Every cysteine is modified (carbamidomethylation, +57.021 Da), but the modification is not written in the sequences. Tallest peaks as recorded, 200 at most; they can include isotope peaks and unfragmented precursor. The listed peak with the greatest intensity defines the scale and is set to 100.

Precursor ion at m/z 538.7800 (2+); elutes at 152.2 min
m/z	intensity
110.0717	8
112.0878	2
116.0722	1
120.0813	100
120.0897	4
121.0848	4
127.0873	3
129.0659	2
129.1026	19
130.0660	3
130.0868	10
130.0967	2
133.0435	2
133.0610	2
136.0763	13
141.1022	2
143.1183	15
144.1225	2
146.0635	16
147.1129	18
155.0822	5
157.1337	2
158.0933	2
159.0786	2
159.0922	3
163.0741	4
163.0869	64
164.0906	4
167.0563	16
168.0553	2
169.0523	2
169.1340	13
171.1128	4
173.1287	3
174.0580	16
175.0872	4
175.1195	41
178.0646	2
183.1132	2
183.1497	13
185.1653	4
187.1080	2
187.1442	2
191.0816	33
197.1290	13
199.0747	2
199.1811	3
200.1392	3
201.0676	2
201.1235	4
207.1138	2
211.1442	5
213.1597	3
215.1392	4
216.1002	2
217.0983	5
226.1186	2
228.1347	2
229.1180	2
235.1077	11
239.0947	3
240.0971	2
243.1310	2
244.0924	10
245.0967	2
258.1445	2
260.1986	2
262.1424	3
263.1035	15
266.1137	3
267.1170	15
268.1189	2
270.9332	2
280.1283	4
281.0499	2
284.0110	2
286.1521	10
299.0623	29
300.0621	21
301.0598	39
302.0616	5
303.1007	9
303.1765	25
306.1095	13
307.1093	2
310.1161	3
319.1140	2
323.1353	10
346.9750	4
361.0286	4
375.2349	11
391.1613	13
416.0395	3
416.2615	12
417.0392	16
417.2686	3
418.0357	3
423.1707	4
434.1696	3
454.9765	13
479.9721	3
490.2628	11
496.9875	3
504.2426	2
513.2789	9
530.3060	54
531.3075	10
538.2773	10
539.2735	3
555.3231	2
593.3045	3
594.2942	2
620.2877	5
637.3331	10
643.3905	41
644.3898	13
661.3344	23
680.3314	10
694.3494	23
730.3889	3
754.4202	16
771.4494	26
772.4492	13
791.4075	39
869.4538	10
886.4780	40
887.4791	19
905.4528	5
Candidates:
#1 [Carbamyl]-FDQLNIQR (confidence 99%)
PTMs: carbamylation on the N-terminus
Precursor mass error: +4.1 ppm
Intensity explained: 46%
Cleavages seen: 7 of 7
From protein: Inositol polyphosphate 5-phosphatase OCRL (OCRL, Q01968)
Location: 450-457
Organism: Homo sapiens
Measured neutral mass: 1075.545 Da
Order taken from the database: none
Ions assigned: 112.0878 immonium R-NH3, 120.0813 immonium F, 121.0848 immonium F iso1, 158.0933 y1-NH3, 163.0869 a1, 164.0906 a1 iso1, 175.1195 y1, 191.0816 b1, 200.1392 LN-CO internal, 216.1002 DQ-CO internal, 228.1347 LN internal, 244.0924 DQ internal, 245.0967 DQ internal iso1, 286.1521 y2-NH3, 303.1765 y2, 306.1095 b2, 416.2615 y3, 417.2686 y3 iso1, 434.1696 b3, 513.2789 y4-NH3, 530.3060 y4, 531.3075 y4 iso1, 643.3905 y5, 644.3898 y5 iso1, 754.4202 y6-NH3, 771.4494 y6, 772.4492 y6 iso1, 869.4538 y7-NH3, 886.4780 y7, 887.4791 y7 iso1

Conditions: organism=Homo sapiens. Sample details: strain: HEK293T; material: cells; method: Q Exactive, data-dependent MS/MS. The peptides come from proteins digested with trypsin. Dissociation method: HCD.